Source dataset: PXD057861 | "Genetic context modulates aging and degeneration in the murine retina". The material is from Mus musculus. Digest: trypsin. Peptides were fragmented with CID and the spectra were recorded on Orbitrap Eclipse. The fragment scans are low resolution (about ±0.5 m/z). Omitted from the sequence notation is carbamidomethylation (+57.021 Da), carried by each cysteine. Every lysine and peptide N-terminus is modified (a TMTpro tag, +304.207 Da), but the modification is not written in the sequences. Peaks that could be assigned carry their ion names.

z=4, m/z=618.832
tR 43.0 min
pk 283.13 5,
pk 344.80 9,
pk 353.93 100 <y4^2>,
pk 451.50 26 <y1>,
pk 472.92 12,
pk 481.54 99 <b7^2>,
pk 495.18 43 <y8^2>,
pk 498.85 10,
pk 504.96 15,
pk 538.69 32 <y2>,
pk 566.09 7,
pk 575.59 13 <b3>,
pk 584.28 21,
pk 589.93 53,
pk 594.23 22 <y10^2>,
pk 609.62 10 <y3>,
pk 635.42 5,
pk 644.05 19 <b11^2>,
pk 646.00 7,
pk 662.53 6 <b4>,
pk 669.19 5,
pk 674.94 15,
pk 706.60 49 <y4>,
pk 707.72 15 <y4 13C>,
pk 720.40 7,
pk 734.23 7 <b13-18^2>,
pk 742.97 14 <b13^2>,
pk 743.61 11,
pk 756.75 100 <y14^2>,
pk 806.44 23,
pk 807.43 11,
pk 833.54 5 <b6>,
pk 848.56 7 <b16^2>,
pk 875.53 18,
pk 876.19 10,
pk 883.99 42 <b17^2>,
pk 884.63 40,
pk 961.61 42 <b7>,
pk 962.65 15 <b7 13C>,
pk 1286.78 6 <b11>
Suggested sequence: QAASGNQPGGNPTPGGAPASK 99%
Modified residues: only the fixed ones; Elemental formula: C92[13C]14H172N28[15N]4O35; Share of listed intensity explained: 70%; Bonds covered: 11 of 20; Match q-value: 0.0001; Protein: Phosphodiesterase (Pde6a, Q8K0A8); Residues: 835-855; Protein's organism: Mus musculus; Stretches of unproven order: Q1-A3, G5-N6, P8-N11, P12-T13, P14-G16